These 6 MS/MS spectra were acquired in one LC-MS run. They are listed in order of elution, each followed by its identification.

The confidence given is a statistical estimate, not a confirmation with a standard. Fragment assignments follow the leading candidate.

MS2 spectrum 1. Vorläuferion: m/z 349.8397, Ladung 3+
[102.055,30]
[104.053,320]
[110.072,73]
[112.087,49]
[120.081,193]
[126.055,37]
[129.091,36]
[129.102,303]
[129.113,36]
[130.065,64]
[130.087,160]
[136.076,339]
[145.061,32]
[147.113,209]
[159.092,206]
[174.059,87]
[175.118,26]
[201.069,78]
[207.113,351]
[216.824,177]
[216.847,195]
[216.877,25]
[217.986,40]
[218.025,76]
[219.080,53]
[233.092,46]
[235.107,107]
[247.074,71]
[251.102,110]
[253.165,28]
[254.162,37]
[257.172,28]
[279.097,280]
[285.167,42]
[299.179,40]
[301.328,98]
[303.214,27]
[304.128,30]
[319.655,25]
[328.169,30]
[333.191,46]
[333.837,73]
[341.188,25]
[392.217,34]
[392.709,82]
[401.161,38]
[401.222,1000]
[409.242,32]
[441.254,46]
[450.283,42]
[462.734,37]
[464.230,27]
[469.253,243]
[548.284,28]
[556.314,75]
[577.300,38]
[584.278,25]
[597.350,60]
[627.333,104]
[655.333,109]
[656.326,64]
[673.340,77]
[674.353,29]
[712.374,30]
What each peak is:
147.113  y1 +K
333.191  y2 +W
548.284  y4 +SQ
401.222  y6(2+) +PR
247.074  b2 +MD
129.102  y1-18
130.087  y1-17
392.217  y6-18(2+)
392.709  y6-17(2+)
219.080  a2
469.253  int(PRSQ)
655.333  int(PRSQW)
104.053  M immonium
112.087  R-17 immonium
129.113  R immonium
159.092  W immonium
Interpretation: MDPRSQWK
How sure: probable
Modified residues: none; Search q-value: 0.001; From protein: Elongator complex protein 1 (Elp1, Q7TT37)

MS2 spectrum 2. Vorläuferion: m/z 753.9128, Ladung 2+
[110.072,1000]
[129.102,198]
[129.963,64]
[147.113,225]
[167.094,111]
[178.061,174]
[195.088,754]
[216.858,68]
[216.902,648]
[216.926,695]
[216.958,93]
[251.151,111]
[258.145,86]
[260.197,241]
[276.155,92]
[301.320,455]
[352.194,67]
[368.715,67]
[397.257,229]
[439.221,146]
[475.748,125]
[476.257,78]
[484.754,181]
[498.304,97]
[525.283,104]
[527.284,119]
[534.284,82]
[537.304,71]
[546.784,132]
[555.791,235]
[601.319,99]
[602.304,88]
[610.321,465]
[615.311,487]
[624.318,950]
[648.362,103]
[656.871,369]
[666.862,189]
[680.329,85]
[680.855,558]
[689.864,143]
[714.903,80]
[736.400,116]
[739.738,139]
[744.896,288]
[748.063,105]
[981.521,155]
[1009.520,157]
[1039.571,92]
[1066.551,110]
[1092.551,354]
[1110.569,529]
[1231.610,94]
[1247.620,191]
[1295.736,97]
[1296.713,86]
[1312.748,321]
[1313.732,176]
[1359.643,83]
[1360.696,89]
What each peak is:
147.113  y1 +K
260.197  y2 +I
397.257  y3 +H
498.304  y4 +T
1312.748  y11
656.871  y11(2+)
195.088  b2 +GH
1009.520  b9
1110.569  b10 +T
555.791  b10(2+)
1247.620  b11 +H
624.318  b11(2+)
1360.696  b12 +I
680.855  b12(2+)
129.102  y1-18
648.362  y11-17(2+)
1092.551  b10-18
546.784  b10-18(2+)
615.311  b11-18(2+)
167.094  a2
981.521  a9
744.896  prec-18(2+)
251.151  int(HI)
110.072  H immonium
Interpretation: GHPERVFSVTHIK
How sure: probable
Modified residues: none; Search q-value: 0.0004; From protein: Synaptic vesicle glycoprotein 2A (Sv2a, Q9JIS5)

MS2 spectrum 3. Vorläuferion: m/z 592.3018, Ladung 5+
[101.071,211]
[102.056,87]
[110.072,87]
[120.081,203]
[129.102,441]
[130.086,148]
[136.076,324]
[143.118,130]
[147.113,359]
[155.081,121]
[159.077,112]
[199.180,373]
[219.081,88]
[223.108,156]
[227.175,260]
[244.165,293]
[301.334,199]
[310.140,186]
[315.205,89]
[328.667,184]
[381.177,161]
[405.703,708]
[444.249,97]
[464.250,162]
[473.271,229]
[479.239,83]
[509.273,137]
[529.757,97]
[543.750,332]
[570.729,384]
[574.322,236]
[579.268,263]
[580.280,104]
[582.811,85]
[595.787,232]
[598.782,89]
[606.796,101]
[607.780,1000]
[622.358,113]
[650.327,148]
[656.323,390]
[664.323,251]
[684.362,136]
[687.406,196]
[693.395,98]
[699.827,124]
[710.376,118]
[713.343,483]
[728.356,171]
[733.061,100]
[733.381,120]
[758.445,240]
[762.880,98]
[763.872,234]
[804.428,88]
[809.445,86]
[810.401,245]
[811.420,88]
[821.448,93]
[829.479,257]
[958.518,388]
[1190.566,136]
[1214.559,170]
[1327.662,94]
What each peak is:
147.113  y1 +K
244.165  y2 +P
315.205  y3 +A
444.249  y4 +E
656.323  y6 +PD
328.667  y6(2+)
713.343  y7 +G
810.401  y8 +P
405.703  y8(2+)
1190.566  y12
595.787  y12(2+)
159.077  b2 +SA
479.239  b9(2+)
543.750  b10(2+) +E
579.268  b11(2+) +A
1214.559  b12 +G
607.780  b12(2+)
1327.662  b13 +I
664.323  b13(2+)
728.356  b14(2+) +Q
763.872  b15(2+) +A
129.102  y1-18
130.086  y1-17
598.782  b12-18(2+)
811.420  b16-18(2+)
155.081  int(PG)
310.140  int(PPD)
381.177  int(PPDA)
101.071  Q immonium
102.056  E immonium
110.072  H immonium
136.076  Y immonium
Interpretation: SASPHRSAYEAGIQALKPPDAPGPDEAPK
How sure: secure
Modified residues: none; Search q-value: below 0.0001; From protein: Neurabin-2 (Ppp1r9b, Q6R891)
Another precursor seems to contribute: LLEAAITPQTK (2+, m/z 592.85): b2 227.175, y4 473.271, y5 574.322, y6 687.406, y7 758.445, y8 829.479, y9 958.518

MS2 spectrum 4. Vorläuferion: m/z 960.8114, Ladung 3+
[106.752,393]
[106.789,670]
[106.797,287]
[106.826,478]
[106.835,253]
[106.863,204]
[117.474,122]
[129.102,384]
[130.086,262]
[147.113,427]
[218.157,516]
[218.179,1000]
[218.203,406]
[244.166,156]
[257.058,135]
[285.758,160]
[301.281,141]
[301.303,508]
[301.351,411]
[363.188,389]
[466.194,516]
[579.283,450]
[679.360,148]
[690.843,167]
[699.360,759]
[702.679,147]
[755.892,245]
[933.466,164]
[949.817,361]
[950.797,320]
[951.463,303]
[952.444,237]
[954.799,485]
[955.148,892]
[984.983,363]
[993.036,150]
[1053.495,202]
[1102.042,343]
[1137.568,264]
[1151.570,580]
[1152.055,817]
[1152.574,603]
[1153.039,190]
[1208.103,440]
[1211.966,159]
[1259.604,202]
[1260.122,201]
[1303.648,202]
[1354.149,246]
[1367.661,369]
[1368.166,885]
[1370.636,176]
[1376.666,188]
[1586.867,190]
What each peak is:
147.113  y1 +K
363.188  y3 +SE
466.194  y4 +C
579.283  y5 +I
1370.636  y12
699.360  b13(2+)
755.892  b14(2+) +I
984.983  b18(2+)
1102.042  b20(2+) +YA
1151.570  b21(2+) +V
1208.103  b22(2+) +I
1259.604  b23(2+) +C
1367.661  b25(2+) +SE
129.102  y1-18
130.086  y1-17
1354.149  y25-17(2+)
690.843  b13-17(2+)
954.799  prec-18(3+)
955.148  prec-17(3+)
1368.166  b25(2+) 13C
Interpretation: RRPVSVSPSSSQEISENQYAVICSEK
How sure: probable
Modified residues: none; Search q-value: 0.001; From protein: Syntaxin-binding protein 5 (Stxbp5, Q8K400)

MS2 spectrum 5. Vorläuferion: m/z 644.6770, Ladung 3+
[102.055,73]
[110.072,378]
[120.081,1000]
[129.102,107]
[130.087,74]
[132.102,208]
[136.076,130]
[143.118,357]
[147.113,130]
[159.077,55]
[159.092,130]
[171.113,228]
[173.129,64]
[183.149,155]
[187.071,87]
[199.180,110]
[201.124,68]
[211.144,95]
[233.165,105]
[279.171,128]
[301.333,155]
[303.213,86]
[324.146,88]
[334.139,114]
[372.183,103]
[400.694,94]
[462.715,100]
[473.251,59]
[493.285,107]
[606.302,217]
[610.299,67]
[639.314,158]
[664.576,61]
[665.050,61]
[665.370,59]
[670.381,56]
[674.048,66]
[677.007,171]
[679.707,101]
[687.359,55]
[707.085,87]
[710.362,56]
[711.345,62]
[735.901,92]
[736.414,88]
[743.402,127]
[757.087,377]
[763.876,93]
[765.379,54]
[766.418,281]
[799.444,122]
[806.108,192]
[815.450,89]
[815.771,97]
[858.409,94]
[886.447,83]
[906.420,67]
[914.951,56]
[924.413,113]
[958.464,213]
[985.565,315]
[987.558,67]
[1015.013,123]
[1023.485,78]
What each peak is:
147.113  y1 +K
985.565  y8
493.285  y8(2+)
743.402  y12(2+)
187.071  b2 +AD
334.139  b3 +F
129.102  y1-18
130.087  y1-17
159.077  a2
110.072  H immonium
120.081  F immonium
136.076  Y immonium
Interpretation: ADFILSYHPPIFRPMK
How sure: probable
Modified residues: none; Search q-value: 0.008

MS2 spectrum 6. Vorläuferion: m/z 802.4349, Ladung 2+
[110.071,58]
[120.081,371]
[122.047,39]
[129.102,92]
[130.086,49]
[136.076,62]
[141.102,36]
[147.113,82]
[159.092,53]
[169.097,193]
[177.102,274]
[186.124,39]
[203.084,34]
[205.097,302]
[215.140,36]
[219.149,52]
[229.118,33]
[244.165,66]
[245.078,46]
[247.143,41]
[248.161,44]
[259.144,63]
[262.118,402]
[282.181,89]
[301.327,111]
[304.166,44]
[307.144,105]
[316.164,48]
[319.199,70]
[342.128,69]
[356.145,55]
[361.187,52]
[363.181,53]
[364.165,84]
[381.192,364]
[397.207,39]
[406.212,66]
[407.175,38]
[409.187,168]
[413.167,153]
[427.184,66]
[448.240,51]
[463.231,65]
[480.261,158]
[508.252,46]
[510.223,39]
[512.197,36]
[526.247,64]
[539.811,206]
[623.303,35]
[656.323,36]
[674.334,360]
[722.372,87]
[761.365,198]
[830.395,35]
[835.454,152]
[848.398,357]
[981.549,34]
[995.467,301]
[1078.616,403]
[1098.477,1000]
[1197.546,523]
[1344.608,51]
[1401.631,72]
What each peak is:
147.113  y1 +K
244.165  y2 +P
1078.616  y10
539.811  y10(2+)
245.078  b2 +DE
342.128  b3 +P
413.167  b4 +A
526.247  b5 +L
623.303  b6 +P
129.102  y1-18
130.086  y1-17
Interpretation: DEPALPPEGELVLPK
How sure: probable
Modified residues: none; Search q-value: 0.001; From protein: NHS-like protein 2 (Nhsl2, B1AXH1)
Another precursor seems to contribute: GFGFVCFSSPEEATK (2+, m/z 803.37): b2 205.097, y2 248.161, b3 262.118, y3 319.199, b4 409.187, y4 448.240, b5 508.252, y6 674.334, y7 761.365, y8 848.398, y9 995.467, y10 1098.477, y11 1197.546, y12 1344.608, y13 1401.631

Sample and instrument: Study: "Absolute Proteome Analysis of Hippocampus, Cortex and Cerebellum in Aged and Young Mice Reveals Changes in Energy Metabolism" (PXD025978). This one is from Mus musculus. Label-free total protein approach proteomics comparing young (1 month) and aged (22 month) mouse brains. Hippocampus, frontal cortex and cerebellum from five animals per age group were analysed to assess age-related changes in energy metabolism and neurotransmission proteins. The sample: strain: C57BL/10J; extract: SDS lysate, MED FASP LysC and trypsin digest. Digestion protease: trypsin. The instrument was Q Exactive HF, and the fragmentation method was HCD.